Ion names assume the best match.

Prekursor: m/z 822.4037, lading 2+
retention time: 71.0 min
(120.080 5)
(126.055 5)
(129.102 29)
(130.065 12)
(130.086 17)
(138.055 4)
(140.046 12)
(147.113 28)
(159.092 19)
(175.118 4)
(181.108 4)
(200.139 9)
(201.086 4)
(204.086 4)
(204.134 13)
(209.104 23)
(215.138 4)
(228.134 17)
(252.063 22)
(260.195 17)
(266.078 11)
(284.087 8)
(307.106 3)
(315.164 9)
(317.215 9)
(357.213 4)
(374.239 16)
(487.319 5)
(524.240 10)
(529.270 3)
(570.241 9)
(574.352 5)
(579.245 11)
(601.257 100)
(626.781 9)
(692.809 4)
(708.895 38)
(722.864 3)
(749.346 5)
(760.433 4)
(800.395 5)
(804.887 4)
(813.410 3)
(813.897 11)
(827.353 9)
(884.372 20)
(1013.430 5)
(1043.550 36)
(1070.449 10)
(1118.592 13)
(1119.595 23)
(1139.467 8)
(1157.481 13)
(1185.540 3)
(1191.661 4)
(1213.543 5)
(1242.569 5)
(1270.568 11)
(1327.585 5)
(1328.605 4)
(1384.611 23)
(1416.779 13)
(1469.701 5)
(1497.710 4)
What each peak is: 129.102 y1-H2O, 130.086 y1-NH3, 147.113 y1, 159.092 W immonium, 200.139 internal LN-CO, 201.086 b2, 228.134 internal LN, 260.195 y2, 315.164 internal SLN, 357.213 y3-NH3, 374.239 y3, 487.319 y4, 570.241 b9-H2O++, 574.352 y5, 579.245 b9++, 601.257 b5, 626.781 b10-H2O++, 692.809 b11++, 749.346 b12++, 760.433 y6, 813.897 precursor-NH3++, 884.372 b7, 1043.550 y8, 1070.449 b8, 1139.467 b9-H2O, 1157.481 b9, 1242.569 a10, 1270.568 b10, 1384.611 b11
Putative peptide: AEREDPE(+57.02)WSLNIK, 75%
Neutral mass: 1642.793 Da

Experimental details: Material from Nematostella vectensis was analysed. Protein digestion was performed with trypsin. Instrument = Q Exactive; fragmentation = HCD.